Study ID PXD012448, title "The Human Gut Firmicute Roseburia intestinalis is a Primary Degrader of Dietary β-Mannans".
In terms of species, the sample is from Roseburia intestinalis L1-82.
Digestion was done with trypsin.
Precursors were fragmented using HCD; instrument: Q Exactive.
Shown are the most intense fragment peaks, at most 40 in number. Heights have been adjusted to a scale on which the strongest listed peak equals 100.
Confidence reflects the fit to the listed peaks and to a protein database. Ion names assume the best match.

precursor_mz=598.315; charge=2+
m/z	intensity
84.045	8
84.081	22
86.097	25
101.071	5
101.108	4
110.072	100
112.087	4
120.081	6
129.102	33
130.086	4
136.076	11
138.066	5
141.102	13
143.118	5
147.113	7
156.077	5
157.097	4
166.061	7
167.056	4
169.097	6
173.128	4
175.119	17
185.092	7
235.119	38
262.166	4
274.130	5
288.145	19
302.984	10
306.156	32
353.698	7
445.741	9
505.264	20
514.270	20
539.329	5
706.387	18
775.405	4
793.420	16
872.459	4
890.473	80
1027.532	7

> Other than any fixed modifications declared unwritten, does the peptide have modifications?
Nope.

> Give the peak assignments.
| m/z | ion |
|---|---|
| 110.072 | H immonium |
| 890.473 | y8+ |
| 235.119 | int. PH |
| 306.156 | b3+ |
| 86.097 | L/I immonium |
| 514.270 | y9++ |
| 505.264 | y9-H2O++ |
| 288.145 | b3-H2O+ |
| 706.387 | y6+ |
| 175.119 | y1+ |
| 793.420 | y7+ |
| 141.102 | a2+ |
| 136.076 | Y immonium |
| 445.741 | y8++ |
| 353.698 | y6++ |
| 1027.532 | y9+ |
| 185.092 | int. PS |
| 169.097 | b2+ |
| 157.097 | int. PS-CO |
| 775.405 | y7-H2O+ |
| 112.087 | R-NH3 immonium |
| 872.459 | y8-H2O+ |

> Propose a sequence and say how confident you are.
APHPSPLSAYR (prob. 0.99)

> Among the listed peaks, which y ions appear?
y1, y6, y7, y8 and y9.

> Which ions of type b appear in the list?
b2 and b3.